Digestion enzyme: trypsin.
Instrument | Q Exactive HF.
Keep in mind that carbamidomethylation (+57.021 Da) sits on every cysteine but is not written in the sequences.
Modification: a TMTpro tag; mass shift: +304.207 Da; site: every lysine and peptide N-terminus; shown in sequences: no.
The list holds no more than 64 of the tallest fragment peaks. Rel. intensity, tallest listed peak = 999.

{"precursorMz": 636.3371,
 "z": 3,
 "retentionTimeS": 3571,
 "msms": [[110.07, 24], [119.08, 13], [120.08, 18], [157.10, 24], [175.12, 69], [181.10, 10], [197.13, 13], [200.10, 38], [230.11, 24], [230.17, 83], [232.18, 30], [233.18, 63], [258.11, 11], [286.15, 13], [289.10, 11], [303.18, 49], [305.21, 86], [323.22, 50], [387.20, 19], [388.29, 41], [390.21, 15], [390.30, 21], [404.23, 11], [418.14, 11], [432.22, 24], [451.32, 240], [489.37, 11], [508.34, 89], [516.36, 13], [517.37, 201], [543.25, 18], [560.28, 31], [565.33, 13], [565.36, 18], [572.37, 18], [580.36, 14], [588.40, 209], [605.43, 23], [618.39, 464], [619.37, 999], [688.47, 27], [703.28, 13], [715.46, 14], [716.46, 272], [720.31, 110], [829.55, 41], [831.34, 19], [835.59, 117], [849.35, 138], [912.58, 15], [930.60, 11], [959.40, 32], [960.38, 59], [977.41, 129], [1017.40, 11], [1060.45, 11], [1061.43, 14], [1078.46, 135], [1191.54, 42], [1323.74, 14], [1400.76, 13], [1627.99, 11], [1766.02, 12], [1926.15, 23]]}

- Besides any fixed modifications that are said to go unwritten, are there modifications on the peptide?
  No, none.

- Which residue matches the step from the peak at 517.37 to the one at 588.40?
  gap=71.03; residue=alanine (A); residue mass=71.04

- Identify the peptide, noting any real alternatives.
  1) LVAQLTQECQEQR, probability 99%

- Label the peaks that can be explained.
    175.12 y1 +R
  303.18 y2 +Q
  432.22 y3 +E
  560.28 y4 +Q
  720.31 y5 +C
  849.35 y6 +E
  977.41 y7 +Q
  1078.46 y8 +T
  1191.54 y9 +L
  517.37 b2 +LV
  588.40 b3 +A
  716.46 b4 +Q
  829.55 b5 +L
  930.60 b6 +T
  286.15 y2-NH3
  543.25 y4-NH3
  703.28 y5-NH3
  831.34 y6-H2O
  959.40 y7-H2O
  960.38 y7-NH3
  1060.45 y8-H2O
  1061.43 y8-NH3
  912.58 b6-H2O
  390.30 a1
  489.37 a2
  688.47 a4
  418.14 internal QEC
  305.21 intact tag

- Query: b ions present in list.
  b2, b3, b4, b5 and b6.